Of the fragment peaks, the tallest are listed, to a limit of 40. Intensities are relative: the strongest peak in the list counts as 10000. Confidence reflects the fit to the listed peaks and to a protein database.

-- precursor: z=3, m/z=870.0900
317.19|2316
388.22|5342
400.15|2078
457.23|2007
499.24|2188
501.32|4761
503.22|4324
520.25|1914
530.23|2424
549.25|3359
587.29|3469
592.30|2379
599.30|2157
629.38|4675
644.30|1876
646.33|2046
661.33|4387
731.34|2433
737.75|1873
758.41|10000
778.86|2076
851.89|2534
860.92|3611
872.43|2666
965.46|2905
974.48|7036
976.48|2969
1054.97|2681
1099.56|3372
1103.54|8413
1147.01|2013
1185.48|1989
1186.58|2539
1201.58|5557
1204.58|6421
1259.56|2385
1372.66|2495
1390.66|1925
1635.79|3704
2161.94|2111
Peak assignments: y3 +AAR at 317.19 | y5 +IA at 501.32 | y6 +Q at 629.38 | y7 +E at 758.41 | y9 +SE at 974.48 | y10 +E at 1103.54 | y11 +T at 1204.58 | y12 +W at 1390.66 | y15 2+ +QTT at 860.92 | b6 at 661.33 | y11-H2O at 1186.58 | y12-H2O at 1372.66 | y15-H2O 2+ at 851.89 | y17-H2O 2+ at 965.46 | b5-H2O at 530.23 | b6-NH3 at 644.30 | b10-H2O at 1099.56 | b11-NH3 at 1201.58
Best match: ANTNFLNLQTTWTESEEQIAAAR (90%)
Modifications: none
Formula: C112H174N32O40
Calculated mass: 2607.2565 Da
Matched intensity: 57%
Cleavages seen: 10 of 22
Order not fixed by the main ion series: A1-L6, N7-L8, Q9-T11, S15-E16, I19-A20, A21-R23

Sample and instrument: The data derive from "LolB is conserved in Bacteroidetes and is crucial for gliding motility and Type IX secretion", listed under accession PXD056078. The sample originates from Flavobacterium johnsoniae. Digestion of the proteins employed trypsin. Acquired on timsTOF Pro.